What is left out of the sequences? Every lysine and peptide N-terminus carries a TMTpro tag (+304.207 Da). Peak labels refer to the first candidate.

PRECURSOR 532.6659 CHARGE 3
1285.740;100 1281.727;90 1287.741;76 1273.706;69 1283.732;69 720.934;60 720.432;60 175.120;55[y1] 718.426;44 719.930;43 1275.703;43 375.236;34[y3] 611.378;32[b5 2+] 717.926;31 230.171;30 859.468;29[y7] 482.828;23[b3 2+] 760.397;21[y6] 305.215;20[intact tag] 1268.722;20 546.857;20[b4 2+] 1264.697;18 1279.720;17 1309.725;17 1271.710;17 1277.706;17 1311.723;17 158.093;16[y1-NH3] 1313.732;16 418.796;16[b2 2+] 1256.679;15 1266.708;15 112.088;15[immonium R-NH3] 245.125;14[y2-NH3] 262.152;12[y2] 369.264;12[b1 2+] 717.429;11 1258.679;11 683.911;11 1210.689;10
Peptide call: KVQQELSR
Confidence: 0.99
Runners-up: none
Modified residues: only the fixed ones
Formula: C57[13C]14H124N16[15N]4O20
Precursor mass error: +6.7 ppm
Share of listed intensity explained: 26%
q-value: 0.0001
Measured neutral mass: 1594.976 Da
Residues the ladder does not order: none

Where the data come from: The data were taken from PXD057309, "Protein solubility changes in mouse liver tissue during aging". The origin of the sample is Mus musculus. The sample: run type: fraction series; material: liver; fraction: 48. Proteins were proteolysed with trypsin. Tandem mass spectra were obtained on Orbitrap Exploris 480 by means of HCD fragmentation.